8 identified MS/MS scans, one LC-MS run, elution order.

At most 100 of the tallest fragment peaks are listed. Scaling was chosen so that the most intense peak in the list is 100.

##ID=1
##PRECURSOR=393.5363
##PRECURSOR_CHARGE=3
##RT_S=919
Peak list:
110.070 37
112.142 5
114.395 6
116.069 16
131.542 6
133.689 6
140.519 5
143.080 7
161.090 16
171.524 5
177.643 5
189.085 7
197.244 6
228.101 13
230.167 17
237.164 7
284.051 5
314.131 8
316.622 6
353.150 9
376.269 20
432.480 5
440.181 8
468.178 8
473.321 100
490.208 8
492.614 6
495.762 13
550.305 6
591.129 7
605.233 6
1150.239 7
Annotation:
376.269 → y1 +K(tmt)
473.321 → y2 +P
237.164 → y2^2
Peptide call: (ac)-MC(cam)TALSPK(tmt) (prob. 90%)
Observed mass: 1177.587 Da

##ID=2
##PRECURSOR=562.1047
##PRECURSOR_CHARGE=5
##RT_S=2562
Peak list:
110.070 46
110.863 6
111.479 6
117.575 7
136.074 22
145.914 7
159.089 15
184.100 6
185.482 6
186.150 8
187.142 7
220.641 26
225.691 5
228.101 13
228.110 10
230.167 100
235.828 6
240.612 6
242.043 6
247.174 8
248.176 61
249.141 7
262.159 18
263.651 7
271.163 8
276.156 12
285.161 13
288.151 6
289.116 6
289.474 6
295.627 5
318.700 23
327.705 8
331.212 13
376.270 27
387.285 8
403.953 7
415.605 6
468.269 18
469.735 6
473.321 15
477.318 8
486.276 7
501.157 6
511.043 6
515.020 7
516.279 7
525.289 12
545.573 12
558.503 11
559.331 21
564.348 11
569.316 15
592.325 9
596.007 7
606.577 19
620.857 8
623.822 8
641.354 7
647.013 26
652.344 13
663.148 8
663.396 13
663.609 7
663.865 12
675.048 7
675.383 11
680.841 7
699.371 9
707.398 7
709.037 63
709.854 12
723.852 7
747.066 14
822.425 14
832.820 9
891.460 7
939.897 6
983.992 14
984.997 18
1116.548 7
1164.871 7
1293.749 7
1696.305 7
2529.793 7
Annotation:
376.270 → y1 +K(tmt)
477.318 → y2 +T
564.348 → y3 +S
822.425 → y5 +EE
709.854 → y10^2
647.013 → y12^3 +YK(tmt)
709.037 → y13^3 +W
331.212 → b1 +(tmt)-T
468.269 → b2 +H
569.316 → b3 +T
285.161 → b3^2
675.383 → y4-18
276.156 → b3-18^2
558.503 → parent-18^5
707.398 → int(WYK(tmt))
110.070 → immonium H
136.074 → immonium Y
159.089 → immonium W
230.167 → tag ion
Peptide call: (tmt)-THTIWYK(tmt)PVREDEESTK(tmt) (prob. 99%)
Observed mass: 2805.487 Da

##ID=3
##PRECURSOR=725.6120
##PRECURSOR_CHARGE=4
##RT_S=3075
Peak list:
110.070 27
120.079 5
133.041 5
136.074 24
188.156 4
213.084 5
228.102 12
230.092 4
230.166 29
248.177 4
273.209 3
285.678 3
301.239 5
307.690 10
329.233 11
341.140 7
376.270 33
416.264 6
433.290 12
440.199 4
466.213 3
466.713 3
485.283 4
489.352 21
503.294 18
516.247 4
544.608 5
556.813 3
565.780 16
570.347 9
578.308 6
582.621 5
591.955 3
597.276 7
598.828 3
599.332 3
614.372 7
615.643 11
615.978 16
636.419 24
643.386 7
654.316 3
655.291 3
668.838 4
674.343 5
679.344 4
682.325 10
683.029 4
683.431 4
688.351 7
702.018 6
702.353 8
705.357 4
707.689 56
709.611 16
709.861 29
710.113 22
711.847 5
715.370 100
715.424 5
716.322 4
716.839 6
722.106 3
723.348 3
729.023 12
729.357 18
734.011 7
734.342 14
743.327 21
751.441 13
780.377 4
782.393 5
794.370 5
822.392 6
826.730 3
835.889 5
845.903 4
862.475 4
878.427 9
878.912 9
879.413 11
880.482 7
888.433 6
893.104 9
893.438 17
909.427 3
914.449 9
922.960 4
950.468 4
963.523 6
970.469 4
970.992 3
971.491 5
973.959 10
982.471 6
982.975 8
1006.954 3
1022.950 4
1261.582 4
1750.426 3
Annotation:
376.270 → y1 +K(tmt)
489.352 → y2 +L
636.419 → y3 +F
751.441 → y4 +D
880.482 → y5 +E
729.023 → y15^3
329.233 → b1 +(tmt)-V
416.264 → b2 +S
503.294 → b3 +S
715.370 → b5 +PD
591.955 → b13^3
862.475 → y5-18
963.523 → y6-64
485.283 → b3-18
878.427 → b13-18^2
878.912 → b13-17^2
301.239 → a1
709.611 → parent-64^4
120.079 → immonium F
136.074 → immonium Y
230.166 → tag ion
709.861 → parent-64^4 M+1
710.113 → parent-64^4 M+2
729.357 → y15^3 M+1
879.413 → b13-17^2 M+1
Peptide call: (tmt)-VSSPDYPERNRENVM(ox)EDFLK(tmt) (prob. 99%)
Observed mass: 2898.419 Da

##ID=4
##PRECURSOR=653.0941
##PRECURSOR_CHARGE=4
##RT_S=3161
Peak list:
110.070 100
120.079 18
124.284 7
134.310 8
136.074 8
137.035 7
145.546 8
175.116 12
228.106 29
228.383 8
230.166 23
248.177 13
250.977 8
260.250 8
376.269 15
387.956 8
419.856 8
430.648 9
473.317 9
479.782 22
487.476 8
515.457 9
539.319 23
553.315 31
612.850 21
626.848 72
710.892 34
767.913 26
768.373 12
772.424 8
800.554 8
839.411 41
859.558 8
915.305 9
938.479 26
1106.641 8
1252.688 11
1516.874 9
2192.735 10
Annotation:
175.116 → y1 +R
768.373 → y6
839.411 → y7 +A
938.479 → y8 +V
479.782 → b5^2
553.315 → b6^2 +F
1252.688 → b7 +F
626.848 → b7^2
710.892 → b9^2 +PA
767.913 → b10^2 +N
110.070 → immonium H
120.079 → immonium F
136.074 → immonium Y
230.166 → tag ion
Peptide call: (tmt)-K(tmt)GQEGFFPANHVASETLYR (prob. 90%)
Observed mass: 2608.347 Da

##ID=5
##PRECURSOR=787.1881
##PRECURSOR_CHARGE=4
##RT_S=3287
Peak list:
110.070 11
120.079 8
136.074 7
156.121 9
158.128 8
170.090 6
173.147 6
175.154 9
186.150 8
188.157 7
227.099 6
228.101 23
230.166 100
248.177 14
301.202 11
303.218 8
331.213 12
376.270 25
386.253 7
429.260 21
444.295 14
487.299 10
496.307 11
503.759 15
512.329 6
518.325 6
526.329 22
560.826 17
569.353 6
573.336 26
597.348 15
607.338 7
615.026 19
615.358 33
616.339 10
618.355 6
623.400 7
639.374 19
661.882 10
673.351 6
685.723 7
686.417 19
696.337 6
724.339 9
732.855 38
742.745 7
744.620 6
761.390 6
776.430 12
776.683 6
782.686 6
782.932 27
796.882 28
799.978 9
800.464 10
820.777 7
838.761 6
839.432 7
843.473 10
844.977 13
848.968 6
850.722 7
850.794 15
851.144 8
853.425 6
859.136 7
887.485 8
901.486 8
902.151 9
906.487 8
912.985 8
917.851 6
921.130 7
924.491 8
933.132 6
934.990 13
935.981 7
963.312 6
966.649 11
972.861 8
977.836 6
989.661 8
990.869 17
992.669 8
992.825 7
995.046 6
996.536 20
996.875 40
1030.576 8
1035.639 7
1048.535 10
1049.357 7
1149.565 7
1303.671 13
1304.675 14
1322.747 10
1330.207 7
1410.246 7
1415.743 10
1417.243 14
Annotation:
376.270 → y1 +K(tmt)
1035.639 → y5
518.325 → y5^2
1322.747 → y8 +SAE
661.882 → y8^2
615.026 → y10^3 +K(tmt)Y
820.777 → y16^3
901.486 → y18^3 +EL
331.213 → b1 +(tmt)-T
444.295 → b2 +I
573.336 → b3 +E
686.417 → b4 +L
800.464 → b5 +N
887.485 → b6 +S
1303.671 → b10
303.218 → a1
782.686 → parent-18^4
782.932 → parent-17^4
136.074 → immonium Y
230.166 → tag ion
615.358 → y10^3 M+1
1304.675 → b10 M+1
Peptide call: (tmt)-TIELNSTVTDK(tmt)YSAESSQK(tmt)K(tmt) (prob. 90%)
Observed mass: 3144.723 Da

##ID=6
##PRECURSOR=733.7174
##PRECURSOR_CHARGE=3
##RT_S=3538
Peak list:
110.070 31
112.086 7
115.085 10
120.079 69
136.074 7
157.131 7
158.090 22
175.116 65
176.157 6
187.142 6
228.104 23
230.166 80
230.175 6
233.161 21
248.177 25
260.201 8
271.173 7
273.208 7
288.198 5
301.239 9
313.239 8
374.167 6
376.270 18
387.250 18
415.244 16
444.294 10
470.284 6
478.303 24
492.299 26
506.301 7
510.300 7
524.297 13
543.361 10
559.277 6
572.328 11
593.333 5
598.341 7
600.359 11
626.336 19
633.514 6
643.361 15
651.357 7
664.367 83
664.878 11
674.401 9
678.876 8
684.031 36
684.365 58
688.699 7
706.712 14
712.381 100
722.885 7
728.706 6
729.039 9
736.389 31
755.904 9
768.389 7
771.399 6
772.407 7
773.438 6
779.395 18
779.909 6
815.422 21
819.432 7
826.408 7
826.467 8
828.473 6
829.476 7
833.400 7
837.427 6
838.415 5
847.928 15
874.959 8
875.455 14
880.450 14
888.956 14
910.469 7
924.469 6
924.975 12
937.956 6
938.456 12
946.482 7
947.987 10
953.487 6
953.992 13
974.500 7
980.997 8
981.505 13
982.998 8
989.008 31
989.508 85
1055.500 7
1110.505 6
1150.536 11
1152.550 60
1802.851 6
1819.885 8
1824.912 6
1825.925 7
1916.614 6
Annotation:
175.116 → y1 +R
288.198 → y2 +L
506.301 → y4 +FA
593.333 → y5 +S
664.367 → y6 +A
779.395 → y7 +D
1055.500 → y9 +FE
1152.550 → y10 +P
819.432 → y12^2 +QK(tmt)
415.244 → b2 +(tmt)-GQ
524.297 → b5^2 +M(ox)QK(tmt)
768.389 → b9^2
158.090 → y1-17
271.173 → y2-17
626.336 → b4-64
838.415 → b11-18^2
387.250 → a2
712.381 → parent-64^3
374.167 → int(PFE)
112.086 → immonium R-17
120.079 → immonium F
230.166 → tag ion
Peptide call: (tmt)-GQM(ox)QK(tmt)PFEDASFALR (prob. 99%)
Observed mass: 2198.130 Da

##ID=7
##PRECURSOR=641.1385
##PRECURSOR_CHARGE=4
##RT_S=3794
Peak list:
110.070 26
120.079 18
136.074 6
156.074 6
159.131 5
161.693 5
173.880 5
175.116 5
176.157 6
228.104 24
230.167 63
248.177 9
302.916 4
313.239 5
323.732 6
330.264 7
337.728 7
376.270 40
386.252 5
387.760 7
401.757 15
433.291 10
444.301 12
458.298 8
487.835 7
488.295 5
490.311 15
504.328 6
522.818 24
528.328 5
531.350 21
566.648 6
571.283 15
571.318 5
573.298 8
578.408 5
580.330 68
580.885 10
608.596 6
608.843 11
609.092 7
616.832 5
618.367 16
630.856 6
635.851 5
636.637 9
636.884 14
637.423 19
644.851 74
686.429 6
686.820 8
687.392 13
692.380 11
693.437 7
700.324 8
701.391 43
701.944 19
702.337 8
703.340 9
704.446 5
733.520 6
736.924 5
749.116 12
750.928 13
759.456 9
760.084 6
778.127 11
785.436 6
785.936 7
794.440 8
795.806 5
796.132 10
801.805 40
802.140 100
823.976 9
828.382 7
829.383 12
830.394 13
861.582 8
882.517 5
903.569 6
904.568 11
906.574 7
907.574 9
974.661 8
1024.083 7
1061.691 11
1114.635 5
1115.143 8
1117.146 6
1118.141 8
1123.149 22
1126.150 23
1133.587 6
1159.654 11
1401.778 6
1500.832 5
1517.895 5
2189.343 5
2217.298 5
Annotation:
376.270 → y1 +K(tmt)
733.520 → y2 +K(tmt)
861.582 → y3 +Q
974.661 → y4 +L
487.835 → y4^2
1061.691 → y5 +S
531.350 → y5^2
580.885 → y6^2 +V
637.423 → y7^2 +L
701.944 → y8^2 +E
1517.895 → y9 +D
759.456 → y9^2
823.976 → y10^2 +E
749.116 → y13^3 +K(tmt)QL
337.728 → b2^2 +(tmt)-SK(tmt)
401.757 → b3^2 +Q
458.298 → b4^2 +L
522.818 → b5^2 +E
1159.654 → b6 +D
580.330 → b6^2
644.851 → b7^2 +E
1401.778 → b8 +L
701.391 → b8^2
1500.832 → b9 +V
750.928 → b9^2
794.440 → b10^2 +S
693.437 → y8-17^2
635.851 → b7-18^2
692.380 → b8-18^2
785.436 → b10-18^2
636.637 → parent-18^4
636.884 → parent-17^4
686.429 → int(SLQK(tmt))
230.167 → tag ion
785.936 → b10-18^2 M+1
Peptide call: (tmt)-SK(tmt)QLEDELVSLQK(tmt)K(tmt) (prob. 99%)
Observed mass: 2560.525 Da

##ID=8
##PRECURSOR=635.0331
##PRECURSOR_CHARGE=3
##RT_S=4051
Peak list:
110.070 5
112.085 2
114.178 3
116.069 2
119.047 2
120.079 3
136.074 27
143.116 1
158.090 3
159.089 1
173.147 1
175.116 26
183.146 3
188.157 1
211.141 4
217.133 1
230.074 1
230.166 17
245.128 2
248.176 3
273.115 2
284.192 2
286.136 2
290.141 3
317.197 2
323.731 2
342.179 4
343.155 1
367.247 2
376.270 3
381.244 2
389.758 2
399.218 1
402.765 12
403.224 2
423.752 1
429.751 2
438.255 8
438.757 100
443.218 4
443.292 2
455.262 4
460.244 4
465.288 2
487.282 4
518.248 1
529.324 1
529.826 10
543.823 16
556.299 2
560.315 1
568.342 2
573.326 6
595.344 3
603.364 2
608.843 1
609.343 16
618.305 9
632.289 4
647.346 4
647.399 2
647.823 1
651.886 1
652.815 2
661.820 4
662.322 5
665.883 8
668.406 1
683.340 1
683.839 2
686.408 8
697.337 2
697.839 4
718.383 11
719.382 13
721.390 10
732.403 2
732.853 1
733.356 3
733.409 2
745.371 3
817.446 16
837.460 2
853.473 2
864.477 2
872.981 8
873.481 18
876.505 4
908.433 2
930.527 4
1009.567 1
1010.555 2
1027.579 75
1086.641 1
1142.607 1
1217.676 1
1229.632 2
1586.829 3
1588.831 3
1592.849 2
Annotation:
175.116 → y1 +R
317.197 → b1 +(tmt)-S
381.244 → b3^2 +K(tmt)S
876.505 → b4 +D
438.757 → b4^2
487.282 → b5^2 +P
1086.641 → b6 +I
543.823 → b6^2
1217.676 → b7 +M
609.343 → b7^2
665.883 → b8^2 +L
158.090 → y1-17
668.406 → y5-18
429.751 → b4-18^2
342.179 → int(PIM)
455.262 → int(PIML)
560.315 → int(K(tmt)SD)
568.342 → int(PIMLL)
112.085 → immonium R-17
230.166 → tag ion
Peptide call: (tmt)-SK(tmt)SDPIMLLRER (prob. 90%)
Observed mass: 1902.077 Da

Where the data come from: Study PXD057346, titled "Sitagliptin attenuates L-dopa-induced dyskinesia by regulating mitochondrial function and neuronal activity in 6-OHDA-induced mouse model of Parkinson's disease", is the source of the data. Derived from Mus musculus. Experimental condition: run type: fraction series; material: striatum; mixed conditions: vehicle + L-dopa and sitagliptin + L-dopa; fraction: fraction 09. The proteins underwent trypsin digestion. The measurements used Orbitrap Exploris 240 as the mass spectrometer and HCD for fragmentation.